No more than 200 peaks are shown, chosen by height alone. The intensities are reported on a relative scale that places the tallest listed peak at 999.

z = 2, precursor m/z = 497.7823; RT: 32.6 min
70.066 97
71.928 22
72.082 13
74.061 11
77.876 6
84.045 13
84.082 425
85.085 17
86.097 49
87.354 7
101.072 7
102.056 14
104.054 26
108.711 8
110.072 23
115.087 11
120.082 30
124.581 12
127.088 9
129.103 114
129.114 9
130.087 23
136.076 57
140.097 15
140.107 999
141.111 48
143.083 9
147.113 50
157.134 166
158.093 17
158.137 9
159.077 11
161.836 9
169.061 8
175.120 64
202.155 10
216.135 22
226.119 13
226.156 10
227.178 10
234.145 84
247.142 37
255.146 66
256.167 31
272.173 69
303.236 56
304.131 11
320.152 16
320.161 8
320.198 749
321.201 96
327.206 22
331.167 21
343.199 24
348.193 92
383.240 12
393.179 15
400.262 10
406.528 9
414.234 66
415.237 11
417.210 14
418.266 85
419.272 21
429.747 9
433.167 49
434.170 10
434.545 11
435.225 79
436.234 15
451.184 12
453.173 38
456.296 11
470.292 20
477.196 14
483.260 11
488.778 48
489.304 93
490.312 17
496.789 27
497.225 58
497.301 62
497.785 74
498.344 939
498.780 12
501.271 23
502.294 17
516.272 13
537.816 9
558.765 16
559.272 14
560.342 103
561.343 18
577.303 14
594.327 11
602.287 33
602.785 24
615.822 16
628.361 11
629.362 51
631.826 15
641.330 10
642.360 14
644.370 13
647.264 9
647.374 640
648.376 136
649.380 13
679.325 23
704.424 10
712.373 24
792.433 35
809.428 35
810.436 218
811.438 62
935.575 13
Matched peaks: 147.113 -> y1 | 234.145 -> y2 | 418.266 -> y3 | 489.304 -> y4 | 560.342 -> y5 | 647.374 -> y6 | 810.436 -> y7 | 348.193 -> b2 | 435.225 -> b3 | 577.303 -> b5 | 129.103 -> y1-H2O | 130.087 -> y1-NH3 | 216.135 -> y2-H2O | 629.362 -> y6-H2O | 792.433 -> y7-H2O | 331.167 -> b2-NH3 | 417.210 -> b3-H2O | 157.134 -> a1 | 320.198 -> a2 | 488.778 -> prec-H2O++ | 497.785 -> prec++ | 115.087 -> int AA-CO | 143.083 -> int AA | 159.077 -> int SA | 256.167 -> int AK[Propionyl] | 327.206 -> int AAK[Propionyl] | 343.199 -> int AK[Propionyl]S | 393.179 -> int YSAA | 414.234 -> int SAAK[Propionyl] | 84.082 -> K-NH3 immonium | 136.076 -> Y immonium | 85.085 -> K-NH3 immonium isotope | 158.137 -> a1 isotope | 321.201 -> a2 isotope | 415.237 -> int SAAK[Propionyl] isotope | 419.272 -> y3 isotope | 561.343 -> y5 isotope | 648.376 -> y6 isotope | 649.380 -> y6 2nd isotope | 811.438 -> y7 isotope
Peptide call: K[Propionyl]YSAAK[Propionyl]SK [fairly high]
Modified residues: propionylation on K1 and propionylation on K6; Cleavages seen: 7 of 7; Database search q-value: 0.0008; Organism: Homo sapiens; Measured neutral mass: 993.550 Da

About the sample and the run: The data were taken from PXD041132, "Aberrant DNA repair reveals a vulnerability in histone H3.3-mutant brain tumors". Species sampled: Homo sapiens. The proteins were cleaved with trypsin. Instrument: Q Exactive HF (fragmentation by HCD).